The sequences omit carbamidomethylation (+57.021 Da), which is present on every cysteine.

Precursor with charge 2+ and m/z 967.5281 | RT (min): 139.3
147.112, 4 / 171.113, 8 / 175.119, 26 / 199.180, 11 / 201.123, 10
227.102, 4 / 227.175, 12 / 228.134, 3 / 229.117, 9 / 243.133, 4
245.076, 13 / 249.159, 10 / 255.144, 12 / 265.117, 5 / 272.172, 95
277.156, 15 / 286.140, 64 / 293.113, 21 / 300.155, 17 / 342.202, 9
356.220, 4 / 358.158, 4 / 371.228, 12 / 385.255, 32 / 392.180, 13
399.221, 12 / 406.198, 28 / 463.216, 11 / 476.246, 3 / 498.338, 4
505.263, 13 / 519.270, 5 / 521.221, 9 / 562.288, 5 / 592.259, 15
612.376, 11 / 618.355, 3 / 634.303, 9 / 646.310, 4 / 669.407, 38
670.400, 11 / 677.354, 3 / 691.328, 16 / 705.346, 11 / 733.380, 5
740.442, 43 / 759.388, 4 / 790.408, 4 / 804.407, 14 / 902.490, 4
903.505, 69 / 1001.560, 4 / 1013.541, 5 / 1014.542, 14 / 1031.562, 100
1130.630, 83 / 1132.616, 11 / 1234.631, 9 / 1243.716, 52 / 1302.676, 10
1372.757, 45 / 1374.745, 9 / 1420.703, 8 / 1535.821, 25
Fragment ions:
* 171.113 = b2
* 175.119 = y1
* 199.180 = int II-CO
* 201.123 = int DL-CO
* 227.175 = int II
* 228.134 = int VQ
* 229.117 = int DL
* 243.133 = int EL
* 249.159 = int LY-CO
* 255.144 = y2-NH3
* 265.117 = int YE-CO
* 272.172 = y2
* 277.156 = int LY
* 286.140 = b3
* 293.113 = int YE
* 300.155 = int ADL
* 342.202 = int ELV
* 371.228 = a4
* 385.255 = y3
* 392.180 = int DLY
* 399.221 = b4
* 406.198 = int LYE
* 463.216 = int ADLY
* 498.338 = y4
* 505.263 = int YELV
* 521.221 = int DLYE
* 562.288 = b5
* 612.376 = y5
* 669.407 = y6
* 691.328 = b6
* 740.442 = y7
* 804.407 = b7
* 903.505 = y8
* 1014.542 = y9-NH3
* 1031.562 = y9
* 1130.630 = y10
* 1243.716 = y11
* 1372.757 = y12
* 1535.821 = y13
Putative IDs:
#1 VADLYELVQYAGNIIPR	99%
Modifications: none | Chemical formula: C89H140N22O26 | Mass error: +5.5 ppm | Matched intensity: 85% | Cleavages seen: 15 of 16 | Protein match: Vacuolar protein sorting-associated protein 35 (VPS35, Q96QK1) | Neutral mass: 1933.042 Da | Order taken from the database: V1-A2

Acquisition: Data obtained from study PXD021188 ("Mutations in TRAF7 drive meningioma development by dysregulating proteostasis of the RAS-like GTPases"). Sample species: Homo sapiens. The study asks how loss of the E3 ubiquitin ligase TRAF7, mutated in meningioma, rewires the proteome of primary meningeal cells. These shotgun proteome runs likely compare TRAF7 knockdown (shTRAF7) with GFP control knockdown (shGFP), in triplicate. Tryptic digests of meningeal cells; about 3 µg peptides on an Ultimate 3000 RSLCnano with in-house C18 column and 140 min gradient, coupled to a Q Exactive HF; data-dependent top-16 acquisition, positive mode, HCD. The sample: material: primary meningeal cells; extract: tryptic digest, total proteome. Enzyme used for proteolysis: trypsin. The data come from Q Exactive HF.